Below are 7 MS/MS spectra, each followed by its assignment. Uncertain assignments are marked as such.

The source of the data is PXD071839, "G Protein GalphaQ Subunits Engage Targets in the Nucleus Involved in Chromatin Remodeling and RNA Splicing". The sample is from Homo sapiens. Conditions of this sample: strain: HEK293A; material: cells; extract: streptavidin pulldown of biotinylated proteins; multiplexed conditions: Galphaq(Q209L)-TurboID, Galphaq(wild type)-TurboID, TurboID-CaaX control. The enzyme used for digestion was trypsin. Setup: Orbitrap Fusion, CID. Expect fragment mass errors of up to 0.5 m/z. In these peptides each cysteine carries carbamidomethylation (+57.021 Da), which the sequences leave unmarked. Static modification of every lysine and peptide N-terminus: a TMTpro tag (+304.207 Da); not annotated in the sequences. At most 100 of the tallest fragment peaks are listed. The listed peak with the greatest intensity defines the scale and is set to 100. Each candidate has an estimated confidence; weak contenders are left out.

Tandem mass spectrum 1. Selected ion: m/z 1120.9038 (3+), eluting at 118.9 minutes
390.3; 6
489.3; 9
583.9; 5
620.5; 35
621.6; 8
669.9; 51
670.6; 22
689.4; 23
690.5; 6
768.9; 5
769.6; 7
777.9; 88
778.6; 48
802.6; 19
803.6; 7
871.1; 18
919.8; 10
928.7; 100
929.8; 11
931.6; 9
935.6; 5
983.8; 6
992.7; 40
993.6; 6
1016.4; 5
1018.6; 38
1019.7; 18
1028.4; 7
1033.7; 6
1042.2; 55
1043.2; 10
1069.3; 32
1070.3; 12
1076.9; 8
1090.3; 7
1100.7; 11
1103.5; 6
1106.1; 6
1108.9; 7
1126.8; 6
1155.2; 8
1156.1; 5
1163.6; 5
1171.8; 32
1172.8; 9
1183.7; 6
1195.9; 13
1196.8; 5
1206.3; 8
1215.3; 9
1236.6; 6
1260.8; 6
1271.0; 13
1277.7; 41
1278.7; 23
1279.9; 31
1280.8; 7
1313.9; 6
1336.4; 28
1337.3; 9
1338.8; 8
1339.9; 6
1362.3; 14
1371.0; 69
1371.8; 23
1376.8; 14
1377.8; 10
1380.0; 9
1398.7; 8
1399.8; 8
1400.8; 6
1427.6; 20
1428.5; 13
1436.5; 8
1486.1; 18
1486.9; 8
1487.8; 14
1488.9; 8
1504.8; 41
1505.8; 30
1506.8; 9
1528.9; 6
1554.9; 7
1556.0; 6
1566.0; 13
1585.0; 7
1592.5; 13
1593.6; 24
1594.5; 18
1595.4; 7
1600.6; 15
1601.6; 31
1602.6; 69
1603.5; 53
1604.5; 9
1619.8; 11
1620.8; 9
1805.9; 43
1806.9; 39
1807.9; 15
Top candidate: SLDNKGDTDGEDQVCVSEISIVTNR selected as M+1 70%; else SLDNKGDTDGEDQ(deam)VCVSEISIVTNR 25%
Matched peaks for the leading candidate: 390.3 y3, 489.3 y4, 689.4 y6, 802.6 y7, 931.6 y8, 1018.6 y9, 1277.7 y11, 1376.8 y12, 1504.8 y13, 1619.8 y14, 1805.9 y16, 1069.3 y19(2+), 1313.9 y21(2+), 1371.0 y22(2+), 620.5 b3, 583.9 b5(2+), 1338.8 b7, 669.9 b7(2+), 1554.9 b9, 777.9 b9(2+), 871.1 b11(2+), 928.7 b12(2+), 992.7 b13(2+), 1042.2 b14(2+), 1171.8 b16(2+), 1215.3 b17(2+), 1279.9 b18(2+), 1336.4 b19(2+), 1380.0 b20(2+), 1436.5 b21(2+), 1486.1 b22(2+), 1593.6 b24(2+), 1100.7 y10-NH3, 1260.8 y11-NH3, 1487.8 y13-NH3, 1206.3 b17-H2O(2+), 621.6 b3 isotope, 690.5 y6 isotope, 803.6 y7 isotope, 1019.7 y9 isotope, 1278.7 y11 isotope, 1339.9 b7 isotope, 1377.8 y12 isotope, 1488.9 y13-NH3 isotope, 1505.8 y13 isotope, 1556.0 b9 isotope, 1620.8 y14 isotope, 1806.9 y16 isotope

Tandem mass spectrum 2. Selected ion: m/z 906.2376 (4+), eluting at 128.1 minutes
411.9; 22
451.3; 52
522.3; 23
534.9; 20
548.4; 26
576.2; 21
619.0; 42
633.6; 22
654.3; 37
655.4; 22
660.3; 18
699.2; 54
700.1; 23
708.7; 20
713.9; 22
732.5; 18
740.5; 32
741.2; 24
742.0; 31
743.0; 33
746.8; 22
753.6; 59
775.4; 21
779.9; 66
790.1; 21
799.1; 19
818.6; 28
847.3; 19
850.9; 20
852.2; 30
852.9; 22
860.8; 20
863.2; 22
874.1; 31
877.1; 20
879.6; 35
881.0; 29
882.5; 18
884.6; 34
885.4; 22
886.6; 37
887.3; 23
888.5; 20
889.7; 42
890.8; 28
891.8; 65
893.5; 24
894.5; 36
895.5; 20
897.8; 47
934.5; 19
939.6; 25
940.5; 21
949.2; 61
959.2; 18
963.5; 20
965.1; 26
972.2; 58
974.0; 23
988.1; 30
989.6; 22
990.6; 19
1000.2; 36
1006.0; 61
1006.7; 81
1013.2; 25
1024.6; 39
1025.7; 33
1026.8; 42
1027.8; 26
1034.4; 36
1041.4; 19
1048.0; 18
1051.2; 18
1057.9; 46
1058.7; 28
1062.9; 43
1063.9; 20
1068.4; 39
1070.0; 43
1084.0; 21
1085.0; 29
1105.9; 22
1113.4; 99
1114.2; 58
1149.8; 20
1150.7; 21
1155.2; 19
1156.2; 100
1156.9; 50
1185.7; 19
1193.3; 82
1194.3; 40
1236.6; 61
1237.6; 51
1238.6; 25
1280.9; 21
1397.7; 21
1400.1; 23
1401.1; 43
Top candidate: SVYVGEETN(deam)ITLNDLKPAMDYHAK 45%; else SVYVGEETNITLNDLKPAMDYHAK selected as M+1 30%; else SVYVGEETNITLN(deam)DLKPAMDYHAK 15%
Matched peaks for the leading candidate: 451.3 y1, 522.3 y2, 411.9 y4(2+), 1236.6 y8, 619.0 y8(2+), 1006.0 y12(2+), 1062.9 y13(2+), 1113.4 y14(2+), 654.3 b3, 753.6 b4, 939.6 b6, 1397.7 b10, 1401.1 b20(2+), 1034.4 b22(3+), 534.9 y6(2+) or b7(2+), 1068.4 y6 or b7, 1237.6 y8 isotope

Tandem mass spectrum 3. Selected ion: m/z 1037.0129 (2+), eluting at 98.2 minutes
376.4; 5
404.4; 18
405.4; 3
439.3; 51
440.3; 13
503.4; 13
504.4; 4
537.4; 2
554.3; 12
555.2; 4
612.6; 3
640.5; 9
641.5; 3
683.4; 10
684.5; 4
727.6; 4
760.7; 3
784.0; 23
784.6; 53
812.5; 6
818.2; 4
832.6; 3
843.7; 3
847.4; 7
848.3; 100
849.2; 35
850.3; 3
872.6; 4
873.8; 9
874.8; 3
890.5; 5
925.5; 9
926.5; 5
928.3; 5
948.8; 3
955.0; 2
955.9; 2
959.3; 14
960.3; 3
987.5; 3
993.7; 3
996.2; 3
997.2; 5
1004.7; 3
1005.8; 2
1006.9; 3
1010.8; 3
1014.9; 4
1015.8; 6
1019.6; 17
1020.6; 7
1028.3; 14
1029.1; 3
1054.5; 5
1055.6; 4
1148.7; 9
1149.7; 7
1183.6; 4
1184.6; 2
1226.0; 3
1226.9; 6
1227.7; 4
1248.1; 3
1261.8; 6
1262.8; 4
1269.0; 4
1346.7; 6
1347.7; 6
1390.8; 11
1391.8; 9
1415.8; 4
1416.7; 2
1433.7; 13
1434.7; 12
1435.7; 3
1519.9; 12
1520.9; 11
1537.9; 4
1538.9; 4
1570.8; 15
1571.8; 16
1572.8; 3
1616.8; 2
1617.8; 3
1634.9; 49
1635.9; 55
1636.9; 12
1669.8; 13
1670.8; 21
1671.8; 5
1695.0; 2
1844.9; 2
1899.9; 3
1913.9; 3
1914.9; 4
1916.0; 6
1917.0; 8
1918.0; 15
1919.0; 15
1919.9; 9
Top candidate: VVHSYEELEEN(deam)YTR 99%
Calculated monoisotopic mass: 2072.0023 Da | Matched intensity: 52% | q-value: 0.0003
Matched peaks: 439.3 y3, 554.3 y4, 683.4 y5, 812.5 y6, 925.5 y7, 1054.5 y8, 1183.6 y9, 1346.7 y10, 1433.7 y11, 1570.8 y12, 1669.8 y13, 404.4 b1, 503.4 b2, 640.5 b3, 727.6 b4, 890.5 b5, 1019.6 b6, 1148.7 b7, 1261.8 b8, 1390.8 b9, 1519.9 b10, 1634.9 b11, 537.4 y4-NH3, 872.6 b5-H2O, 1616.8 b11-H2O, 1617.8 b11-NH3, 376.4 a1, 612.6 a3, 1028.3 precursor-H2O(2+), 405.4 b1 isotope, 440.3 y3 isotope, 504.4 b2 isotope, 555.2 y4 isotope, 641.5 b3 isotope, 684.5 y5 isotope, 926.5 y7 isotope, 1020.6 b6 isotope, 1055.6 y8 isotope, 1149.7 b7 isotope, 1184.6 y9 isotope, 1262.8 b8 isotope, 1391.8 b9 isotope, 1434.7 y11 isotope, 1520.9 b10 isotope, 1571.8 y12 isotope, 1635.9 b11 isotope

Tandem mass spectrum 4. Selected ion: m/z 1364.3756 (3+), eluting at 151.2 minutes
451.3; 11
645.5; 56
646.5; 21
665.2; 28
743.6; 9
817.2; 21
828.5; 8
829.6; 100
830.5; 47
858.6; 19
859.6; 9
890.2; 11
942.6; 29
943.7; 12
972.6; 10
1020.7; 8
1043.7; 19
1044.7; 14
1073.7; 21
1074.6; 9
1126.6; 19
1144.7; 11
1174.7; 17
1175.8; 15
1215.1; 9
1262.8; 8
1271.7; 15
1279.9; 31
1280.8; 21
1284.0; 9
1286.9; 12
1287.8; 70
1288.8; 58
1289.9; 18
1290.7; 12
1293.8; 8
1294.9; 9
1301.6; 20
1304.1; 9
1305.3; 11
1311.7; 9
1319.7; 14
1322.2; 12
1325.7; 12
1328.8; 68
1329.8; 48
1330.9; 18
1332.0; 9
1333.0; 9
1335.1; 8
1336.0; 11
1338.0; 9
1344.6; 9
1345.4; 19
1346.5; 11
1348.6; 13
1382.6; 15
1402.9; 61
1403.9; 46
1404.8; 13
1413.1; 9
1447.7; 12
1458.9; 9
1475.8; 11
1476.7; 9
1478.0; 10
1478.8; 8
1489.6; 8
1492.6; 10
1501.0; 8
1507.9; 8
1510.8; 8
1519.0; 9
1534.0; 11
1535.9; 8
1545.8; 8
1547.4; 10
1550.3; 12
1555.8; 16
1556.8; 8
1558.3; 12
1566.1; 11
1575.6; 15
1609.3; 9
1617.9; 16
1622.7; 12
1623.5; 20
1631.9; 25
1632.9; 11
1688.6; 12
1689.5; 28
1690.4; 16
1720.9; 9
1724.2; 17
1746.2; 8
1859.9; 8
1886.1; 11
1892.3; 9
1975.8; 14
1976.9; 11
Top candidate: QLQAINAMIDPDGTLEALN(deam)NMGFPSAMLPSPPK 30%; else QLQAINAMIDPDGTLEALNN(deam)MGFPSAMLPSPPK 25%; else QLQAIN(deam)AMIDPDGTLEALNNMGFPSAMLPSPPK 10%; else Q(deam)LQAINAMIDPDGTLEALNNMGFPSAMLPSPPK 5%; else another sequence or form 30%
Matched peaks for the leading candidate: 451.3 y1, 645.5 y3, 829.6 y5, 942.6 y6, 1073.7 y7, 1144.7 y8, 1328.8 y10, 665.2 y10(2+), 1475.8 y11, 1345.4 y23(2+), 1402.9 y24(2+), 858.6 b5, 972.6 b6, 1043.7 b7, 1174.7 b8, 1287.8 b9, 1886.1 b15, 1279.9 b21(2+), 1575.6 b27(2+), 1631.9 b28(2+), 1724.2 b30(2+), 1126.6 y8-H2O, 1311.7 y10-NH3, 1501.0 b26-H2O(2+), 830.5 y5 isotope, 859.6 b5 isotope, 943.7 y6 isotope, 1044.7 b7 isotope, 1074.6 y7 isotope, 1175.8 b8 isotope, 1288.8 b9 isotope, 1329.8 y10 isotope, 1476.7 y11 isotope

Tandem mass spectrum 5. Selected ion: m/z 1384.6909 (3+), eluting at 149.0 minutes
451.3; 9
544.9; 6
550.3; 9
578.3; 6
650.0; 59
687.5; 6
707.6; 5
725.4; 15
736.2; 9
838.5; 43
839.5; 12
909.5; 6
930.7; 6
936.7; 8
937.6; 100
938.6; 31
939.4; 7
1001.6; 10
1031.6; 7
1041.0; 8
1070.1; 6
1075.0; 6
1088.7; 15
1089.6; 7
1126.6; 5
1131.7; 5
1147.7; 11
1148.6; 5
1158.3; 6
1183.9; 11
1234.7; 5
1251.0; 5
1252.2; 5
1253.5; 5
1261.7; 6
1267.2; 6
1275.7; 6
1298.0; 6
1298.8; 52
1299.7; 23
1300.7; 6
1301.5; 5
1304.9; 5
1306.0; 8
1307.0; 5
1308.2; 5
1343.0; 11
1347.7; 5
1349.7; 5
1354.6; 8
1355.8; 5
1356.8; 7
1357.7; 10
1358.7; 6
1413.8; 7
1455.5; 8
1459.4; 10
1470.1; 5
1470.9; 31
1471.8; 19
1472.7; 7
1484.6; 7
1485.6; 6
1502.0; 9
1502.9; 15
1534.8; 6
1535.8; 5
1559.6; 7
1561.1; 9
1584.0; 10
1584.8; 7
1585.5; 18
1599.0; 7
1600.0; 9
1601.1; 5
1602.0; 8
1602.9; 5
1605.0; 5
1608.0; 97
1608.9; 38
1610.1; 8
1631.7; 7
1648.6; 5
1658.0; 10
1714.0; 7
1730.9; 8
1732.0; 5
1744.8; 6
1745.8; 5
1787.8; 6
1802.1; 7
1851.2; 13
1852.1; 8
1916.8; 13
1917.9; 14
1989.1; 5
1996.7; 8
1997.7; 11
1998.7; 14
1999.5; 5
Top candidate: GSEFLVPISGFYCQ(deam)LCEEFLGDPISGEQHVK 50%; else GSEFLVPISGFYCQLCEEFLGDPISGEQHVK selected as M+1 40%
Matched peaks for the leading candidate: 451.3 y1, 687.5 y3, 1001.6 y6, 1088.7 y7, 544.9 y7(2+), 1298.8 y9, 650.0 y9(2+), 1413.8 y10, 1470.9 y11, 736.2 y11(2+), 1584.0 y12, 1730.9 y13, 930.7 y14(2+), 1989.1 y15, 1075.0 y16(2+), 1131.7 y17(2+), 1357.7 y20(2+), 1608.0 y25(2+), 1658.0 y26(2+), 578.3 b3, 725.4 b4, 838.5 b5, 937.6 b6, 1147.7 b8, 1234.7 b9, 1602.0 b12, 1605.0 b26(2+), 1802.1 b29(2+), 1851.2 b30(2+), 1714.0 y13-NH3, 909.5 a6, 550.3 y2 or a3, 839.5 b5 isotope, 938.6 b6 isotope, 1089.6 y7 isotope, 1148.6 b8 isotope, 1299.7 y9 isotope, 1471.8 y11 isotope, 1584.8 y12 isotope, 1602.9 b12 isotope, 1732.0 y13 isotope

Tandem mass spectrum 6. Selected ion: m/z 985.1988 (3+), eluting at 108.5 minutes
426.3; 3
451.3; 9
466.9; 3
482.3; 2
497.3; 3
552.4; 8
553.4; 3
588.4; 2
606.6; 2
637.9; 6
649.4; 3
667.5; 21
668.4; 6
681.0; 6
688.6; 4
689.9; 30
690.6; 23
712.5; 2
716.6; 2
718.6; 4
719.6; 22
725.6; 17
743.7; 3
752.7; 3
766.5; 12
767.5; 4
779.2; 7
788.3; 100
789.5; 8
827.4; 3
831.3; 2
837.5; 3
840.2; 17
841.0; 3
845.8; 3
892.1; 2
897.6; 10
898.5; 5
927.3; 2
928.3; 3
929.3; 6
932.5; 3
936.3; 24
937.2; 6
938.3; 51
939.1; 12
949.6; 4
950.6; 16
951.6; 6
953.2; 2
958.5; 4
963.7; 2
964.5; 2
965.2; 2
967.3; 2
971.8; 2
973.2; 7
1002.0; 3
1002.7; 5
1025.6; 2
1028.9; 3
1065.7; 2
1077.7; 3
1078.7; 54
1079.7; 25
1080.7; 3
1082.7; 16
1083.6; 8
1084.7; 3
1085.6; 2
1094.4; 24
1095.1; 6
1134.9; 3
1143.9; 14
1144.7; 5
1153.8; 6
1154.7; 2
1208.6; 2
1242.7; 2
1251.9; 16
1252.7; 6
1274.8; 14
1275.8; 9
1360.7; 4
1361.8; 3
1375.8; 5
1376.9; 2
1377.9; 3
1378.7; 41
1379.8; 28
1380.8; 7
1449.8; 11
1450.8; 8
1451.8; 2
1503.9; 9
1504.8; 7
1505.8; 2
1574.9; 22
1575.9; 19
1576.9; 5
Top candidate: TVTSGSIQPVTQAPQAGQMVDTK selected as M+1 70%; else TVTSGSIQPVTQ(deam)APQAGQMVDTK 10%; else another sequence or form 20%
Matched peaks for the leading candidate: 451.3 y1, 552.4 y2, 667.5 y3, 766.5 y4, 897.6 y5, 1025.6 y6, 1082.7 y7, 1153.8 y8, 1378.7 y10, 689.9 y10(2+), 1449.8 y11, 725.6 y11(2+), 840.2 y13(2+), 938.3 y15(2+), 606.6 b3, 837.5 b6, 950.6 b7, 1078.7 b8, 1274.8 b10, 1375.8 b11, 688.6 b11(2+), 1503.9 b12, 1574.9 b13, 788.3 b13(2+), 936.3 b16(2+), 1094.4 b19(2+), 1143.9 b20(2+), 1251.9 b22(2+), 649.4 y3-H2O, 1360.7 y10-H2O, 553.4 y2 isotope, 668.4 y3 isotope, 767.5 y4 isotope, 898.5 y5 isotope, 951.6 b7 isotope, 1079.7 b8 isotope, 1083.6 y7 isotope, 1154.7 y8 isotope, 1275.8 b10 isotope, 1376.9 b11 isotope, 1379.8 y10 isotope, 1450.8 y11 isotope, 1504.8 b12 isotope, 1575.9 b13 isotope

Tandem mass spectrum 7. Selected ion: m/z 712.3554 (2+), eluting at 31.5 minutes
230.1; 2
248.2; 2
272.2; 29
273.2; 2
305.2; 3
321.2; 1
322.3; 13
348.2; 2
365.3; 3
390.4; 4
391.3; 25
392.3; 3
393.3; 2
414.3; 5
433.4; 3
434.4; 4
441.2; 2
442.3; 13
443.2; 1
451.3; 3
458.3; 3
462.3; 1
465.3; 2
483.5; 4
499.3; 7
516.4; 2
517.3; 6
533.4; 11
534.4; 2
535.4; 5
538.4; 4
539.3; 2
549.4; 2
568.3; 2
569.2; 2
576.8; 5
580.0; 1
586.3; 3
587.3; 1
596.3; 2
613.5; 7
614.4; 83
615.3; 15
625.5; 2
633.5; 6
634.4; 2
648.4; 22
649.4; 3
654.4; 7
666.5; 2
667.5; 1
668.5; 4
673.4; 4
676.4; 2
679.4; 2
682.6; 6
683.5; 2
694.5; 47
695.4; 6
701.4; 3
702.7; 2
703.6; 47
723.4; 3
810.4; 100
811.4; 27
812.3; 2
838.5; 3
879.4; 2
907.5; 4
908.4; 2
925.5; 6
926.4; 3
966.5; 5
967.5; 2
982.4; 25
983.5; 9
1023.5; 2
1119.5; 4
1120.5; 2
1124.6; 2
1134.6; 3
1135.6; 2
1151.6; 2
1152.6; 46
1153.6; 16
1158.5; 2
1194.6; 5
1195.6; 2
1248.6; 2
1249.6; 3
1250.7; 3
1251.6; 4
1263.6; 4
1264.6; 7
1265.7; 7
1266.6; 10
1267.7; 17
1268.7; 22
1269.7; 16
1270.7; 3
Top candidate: HGN(deam)SHQGEPR 99%
Calculated monoisotopic mass: 1422.6925 Da | Matched intensity: 55% | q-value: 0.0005
Matched peaks: 272.2 y2, 458.3 y4, 723.4 y6, 810.4 y7, 925.5 y8, 982.4 y9, 442.3 b1, 499.3 b2, 614.4 b3, 701.4 b4, 838.5 b5, 966.5 b6, 1152.6 b8, 1249.6 b9, 907.5 y8-H2O, 1134.6 b8-H2O, 414.3 a1, 673.4 a4, 703.6 precursor-H2O(2+), 443.2 b1 isotope, 615.3 b3 isotope, 811.4 y7 isotope, 926.4 y8 isotope, 967.5 b6 isotope, 983.5 y9 isotope, 1153.6 b8 isotope